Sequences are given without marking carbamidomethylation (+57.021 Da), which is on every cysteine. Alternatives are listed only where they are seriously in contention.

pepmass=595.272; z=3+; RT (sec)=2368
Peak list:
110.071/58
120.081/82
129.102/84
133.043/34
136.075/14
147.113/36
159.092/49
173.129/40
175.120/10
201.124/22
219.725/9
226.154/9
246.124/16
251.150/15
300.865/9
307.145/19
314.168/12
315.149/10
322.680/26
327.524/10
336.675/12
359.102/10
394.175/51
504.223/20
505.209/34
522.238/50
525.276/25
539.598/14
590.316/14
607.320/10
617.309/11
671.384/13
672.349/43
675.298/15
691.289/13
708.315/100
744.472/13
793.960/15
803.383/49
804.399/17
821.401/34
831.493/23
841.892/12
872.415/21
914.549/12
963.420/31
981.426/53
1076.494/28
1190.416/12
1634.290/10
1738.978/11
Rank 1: KPGQNFMCLWQSCK
How sure: secure, 99%
Mods: only the fixed ones | Monoisotopic mass: 1782.8004 Da | Matched intensity: 64% | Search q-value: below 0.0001 | From protein: AT-rich interactive domain-containing protein 2 (ARID2, Q68CP9) | Taxon: Homo sapiens | Precursor neutral mass: 1782.794 Da | Order taken from the database: K1-P2, G3-N5
Ion assignments: 120.081 immonium F, 129.102 y1-18, 133.043 immonium C(cam), 147.113 y1, 159.092 immonium W, 226.154 b2, 307.145 y2, 336.675 b6^2+, 394.175 y3, 504.223 y4-18, 505.209 y4-17, 522.238 y4, 525.276 b5, 672.349 b6, 691.289 y5-17, 708.315 y5, 803.383 b7, 821.401 y6, 963.420 b8, 981.426 y7, 1076.494 b9

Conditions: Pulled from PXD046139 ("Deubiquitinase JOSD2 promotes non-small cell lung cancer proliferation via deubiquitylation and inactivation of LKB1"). organism=Homo sapiens. Sample details: material: cell lysate affinity pull-down. Digested with trypsin. Which instrument and fragmentation? Q Exactive Plus and HCD.